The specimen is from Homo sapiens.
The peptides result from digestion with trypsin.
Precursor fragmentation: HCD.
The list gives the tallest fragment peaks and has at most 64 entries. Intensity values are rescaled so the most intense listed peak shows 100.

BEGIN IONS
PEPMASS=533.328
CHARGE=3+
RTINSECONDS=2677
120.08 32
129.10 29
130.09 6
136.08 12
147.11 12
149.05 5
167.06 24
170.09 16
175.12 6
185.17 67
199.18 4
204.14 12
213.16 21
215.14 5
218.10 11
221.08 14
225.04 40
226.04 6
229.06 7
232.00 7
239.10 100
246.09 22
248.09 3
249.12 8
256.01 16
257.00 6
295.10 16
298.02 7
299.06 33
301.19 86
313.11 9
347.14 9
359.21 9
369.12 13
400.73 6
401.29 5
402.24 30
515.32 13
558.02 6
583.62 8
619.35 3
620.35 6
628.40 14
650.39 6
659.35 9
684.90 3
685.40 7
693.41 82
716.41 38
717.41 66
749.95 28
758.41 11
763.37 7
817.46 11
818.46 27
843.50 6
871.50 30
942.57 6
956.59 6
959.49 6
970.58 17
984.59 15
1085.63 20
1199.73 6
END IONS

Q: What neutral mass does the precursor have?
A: (m/z − 1.00728) × 3 = 1596.962 Da.

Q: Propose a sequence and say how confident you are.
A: VLSTRVTNVLITPGK (confidence 0.99)

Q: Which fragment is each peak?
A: [(147.11, "y1"), (204.14, "y2"), (301.19, "y3"), (402.24, "y4"), (515.32, "y5"), (628.40, "y6"), (942.57, "y9"), (693.41, "y13^2"), (749.95, "y14^2"), (213.16, "b2"), (871.50, "b8"), (970.58, "b9"), (129.10, "y1-H2O"), (130.09, "y1-NH3"), (684.90, "y13-NH3^2"), (185.17, "a2"), (843.50, "a8"), (215.14, "internal IT")]

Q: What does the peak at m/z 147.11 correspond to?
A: The peak at m/z 147.11 comes from y1, that is, the last residue (K), charge 1+.

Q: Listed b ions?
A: b2, b8 and b9.